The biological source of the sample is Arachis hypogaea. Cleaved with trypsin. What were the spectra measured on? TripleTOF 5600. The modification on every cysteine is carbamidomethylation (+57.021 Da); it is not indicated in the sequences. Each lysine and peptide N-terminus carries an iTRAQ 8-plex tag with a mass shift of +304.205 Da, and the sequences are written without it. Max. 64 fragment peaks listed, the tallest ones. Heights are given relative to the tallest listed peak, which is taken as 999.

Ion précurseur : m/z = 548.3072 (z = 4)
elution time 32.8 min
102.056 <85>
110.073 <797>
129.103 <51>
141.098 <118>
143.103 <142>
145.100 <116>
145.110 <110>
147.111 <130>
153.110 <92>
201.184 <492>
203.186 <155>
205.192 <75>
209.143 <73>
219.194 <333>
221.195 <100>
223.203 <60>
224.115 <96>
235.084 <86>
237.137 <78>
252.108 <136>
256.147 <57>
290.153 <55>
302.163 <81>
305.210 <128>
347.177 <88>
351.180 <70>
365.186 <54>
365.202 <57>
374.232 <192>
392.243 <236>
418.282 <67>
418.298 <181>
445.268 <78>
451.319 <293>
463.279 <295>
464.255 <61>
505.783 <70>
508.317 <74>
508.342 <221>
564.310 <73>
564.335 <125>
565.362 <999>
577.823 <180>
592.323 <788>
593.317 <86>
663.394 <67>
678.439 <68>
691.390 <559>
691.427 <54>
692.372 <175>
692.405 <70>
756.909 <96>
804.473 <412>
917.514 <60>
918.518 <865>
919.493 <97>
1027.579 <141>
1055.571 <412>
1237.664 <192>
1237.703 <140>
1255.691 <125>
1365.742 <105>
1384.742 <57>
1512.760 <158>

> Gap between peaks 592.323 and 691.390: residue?
The residue mass of valine (V) is 99.068, which matches the gap of 99.067.

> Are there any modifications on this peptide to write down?
No, nothing to report.

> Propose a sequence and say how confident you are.
SAEVINHVTQELGGK
Conf.: high

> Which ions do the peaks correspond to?
y1: 451.32
y2: 508.34
y3: 565.36
y4: 678.44
b1: 392.24
b2: 463.28
b3: 592.32
b4: 691.39
b5: 804.47
b6: 918.52
b7: 1055.57
b8++: 577.82
b9: 1255.69
b10++: 692.37
b11++: 756.91
b2-H2O: 445.27
b10-H2O: 1365.74
a3: 564.34
a4: 663.39
a7: 1027.58
NH-CO internal: 224.12
NH internal: 252.11
H immonium: 110.07
intact tag: 305.21